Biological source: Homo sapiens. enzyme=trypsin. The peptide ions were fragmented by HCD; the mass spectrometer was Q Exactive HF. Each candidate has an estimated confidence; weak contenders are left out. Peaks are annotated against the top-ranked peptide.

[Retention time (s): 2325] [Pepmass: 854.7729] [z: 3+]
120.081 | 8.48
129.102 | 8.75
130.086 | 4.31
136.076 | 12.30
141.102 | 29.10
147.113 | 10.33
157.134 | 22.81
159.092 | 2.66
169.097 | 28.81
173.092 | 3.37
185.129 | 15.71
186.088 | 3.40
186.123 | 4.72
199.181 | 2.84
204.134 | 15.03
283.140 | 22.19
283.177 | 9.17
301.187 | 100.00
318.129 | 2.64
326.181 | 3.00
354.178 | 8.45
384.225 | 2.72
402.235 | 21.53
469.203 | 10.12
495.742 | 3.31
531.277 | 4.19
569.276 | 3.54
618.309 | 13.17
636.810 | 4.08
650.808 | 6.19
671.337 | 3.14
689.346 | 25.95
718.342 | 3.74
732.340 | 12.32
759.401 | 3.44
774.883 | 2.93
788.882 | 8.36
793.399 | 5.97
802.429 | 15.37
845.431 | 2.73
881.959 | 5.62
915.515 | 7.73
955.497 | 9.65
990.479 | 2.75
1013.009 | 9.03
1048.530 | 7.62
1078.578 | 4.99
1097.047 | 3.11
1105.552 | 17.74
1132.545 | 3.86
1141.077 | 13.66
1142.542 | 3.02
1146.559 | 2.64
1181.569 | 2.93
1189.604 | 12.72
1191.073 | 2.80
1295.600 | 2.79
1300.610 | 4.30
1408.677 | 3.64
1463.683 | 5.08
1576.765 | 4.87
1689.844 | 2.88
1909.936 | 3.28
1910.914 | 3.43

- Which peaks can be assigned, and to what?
  y1+ +K: 147.113
y2+ +G: 204.134
y3+ +P: 301.187
y4+ +T: 402.235
y5+ +E: 531.277
y6+ +S: 618.309
y7+ +A: 689.346
y8+ +I: 802.429
y9+ +L: 915.515
y10+ +Y: 1078.578
y15++: 881.959
y16++ +F: 955.497
y17++ +D: 1013.009
y18++ +A: 1048.530
y19++ +N: 1105.552
y20++ +A: 1141.077
y21++ +P: 1189.604
y21+++: 793.399
b2+ +IA: 185.129
y1-H2O+: 129.102
y1-NH3+: 130.086
y2-H2O+: 186.123
y3-H2O+: 283.177
y4-H2O+: 384.225
y7-H2O+: 671.337
y20-NH3++: 1132.545
a2+: 157.134
int AP-CO: 141.102
int AP: 169.097
int AN: 186.088
int PAN: 283.140
int SET: 318.129
int APAN: 354.178
int PANAD: 469.203
imm. F: 120.081
imm. Y: 136.076

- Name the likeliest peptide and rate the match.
  IAPANADFAFRFYYLIASETPGK 99%